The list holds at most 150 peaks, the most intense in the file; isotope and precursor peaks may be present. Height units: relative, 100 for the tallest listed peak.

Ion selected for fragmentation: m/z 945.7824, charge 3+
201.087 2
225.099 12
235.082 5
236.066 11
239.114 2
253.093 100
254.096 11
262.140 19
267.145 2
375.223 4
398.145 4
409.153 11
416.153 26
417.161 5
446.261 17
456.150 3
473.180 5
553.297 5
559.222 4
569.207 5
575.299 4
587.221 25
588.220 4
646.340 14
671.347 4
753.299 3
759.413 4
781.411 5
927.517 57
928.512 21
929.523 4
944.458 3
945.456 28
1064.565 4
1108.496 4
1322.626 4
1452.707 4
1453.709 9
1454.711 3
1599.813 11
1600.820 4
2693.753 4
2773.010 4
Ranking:
1. DHYGNPSSLHQFGTETHPAIAEALDK (confidence 99%)
Modified residues: none | Molecular formula: C124H183N35O42 | Explained intensity: 81% | Backbone bonds with an ion: 15 of 25 | Order not shown by the fragments: D1-H2, P6-H10, G13-T16, P18-A19, D25-K26
What each peak is:
- internal AE, 201.087
- a2, 225.099
- b2-H2O, 235.082
- internal TH, 239.114
- b2, 253.093
- b2 isotope, 254.096
- y2, 262.140
- y3, 375.223
- b3-H2O, 398.145
- b3, 416.153
- b3 isotope, 417.161
- y4, 446.261
- b4, 473.180
- internal PAIAEA, 553.297
- a5, 559.222
- b5-H2O, 569.207
- y5, 575.299
- b5, 587.221
- b5 isotope, 588.220
- y6, 646.340
- b7-H2O, 753.299
- y7, 759.413
- y9, 927.517
- y9 isotope, 928.512
- y9 2nd isotope, 929.523
- y10, 1064.565
- b10, 1108.496
- y14, 1452.707
- y15, 1599.813
- y15 isotope, 1600.820

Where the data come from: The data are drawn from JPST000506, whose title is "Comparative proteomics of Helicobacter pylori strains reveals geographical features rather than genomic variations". Recorded for this sample: organism: Helicobacter pylori. Peptides were produced with trypsin as the protease.